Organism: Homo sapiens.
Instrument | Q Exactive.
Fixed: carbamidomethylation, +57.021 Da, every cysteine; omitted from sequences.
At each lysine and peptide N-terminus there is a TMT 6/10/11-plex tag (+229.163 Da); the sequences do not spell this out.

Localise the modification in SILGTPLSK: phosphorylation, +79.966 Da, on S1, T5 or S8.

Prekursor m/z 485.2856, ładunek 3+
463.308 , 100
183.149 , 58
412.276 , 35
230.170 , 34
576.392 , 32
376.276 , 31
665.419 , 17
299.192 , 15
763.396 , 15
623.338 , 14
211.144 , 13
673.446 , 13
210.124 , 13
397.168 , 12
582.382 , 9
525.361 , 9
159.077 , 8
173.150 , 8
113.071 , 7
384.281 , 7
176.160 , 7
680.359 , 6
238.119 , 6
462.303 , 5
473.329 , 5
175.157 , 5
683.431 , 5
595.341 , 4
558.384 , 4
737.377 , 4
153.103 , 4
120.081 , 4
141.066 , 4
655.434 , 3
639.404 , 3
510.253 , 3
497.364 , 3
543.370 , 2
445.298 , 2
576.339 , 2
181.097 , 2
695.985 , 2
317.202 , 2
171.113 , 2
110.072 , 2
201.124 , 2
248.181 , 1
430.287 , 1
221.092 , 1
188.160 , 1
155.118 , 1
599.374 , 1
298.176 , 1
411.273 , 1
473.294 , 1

Placement on S1 fits b1+ at 397.168, b3+ at 623.338 and b4+ at 680.359; placement on T5 does not. Agreement with y2+ at 463.308, y3+ at 576.392 and b3+ at 623.338 is found for S1 but not for S8. The modification is on S1: S[+79.9663]ILGTPLSK.

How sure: 0.99
Annotated peaks: 463.308 -> y2+, 183.149 -> internal-PL-CO, 412.276 -> b2-H3PO4+, 230.170 -> tag ion, 576.392 -> y3+, 376.276 -> y1+, 763.396 -> b5-H2O+, 623.338 -> b3+, 211.144 -> internal-PL, 673.446 -> y4+, 397.168 -> b1+, 582.382 -> b4-H3PO4+, 525.361 -> b3-H3PO4+, 159.077 -> internal-GT, 680.359 -> b4+, 683.431 -> b5-H3PO4+, 595.341 -> a3+, 558.384 -> y3-H2O+, 141.066 -> internal-GT-H2O, 655.434 -> y4-H2O+, 510.253 -> b2+, 445.298 -> y2-H2O+, 171.113 -> internal-LG, 201.124 -> internal-LS, 298.176 -> internal-PLS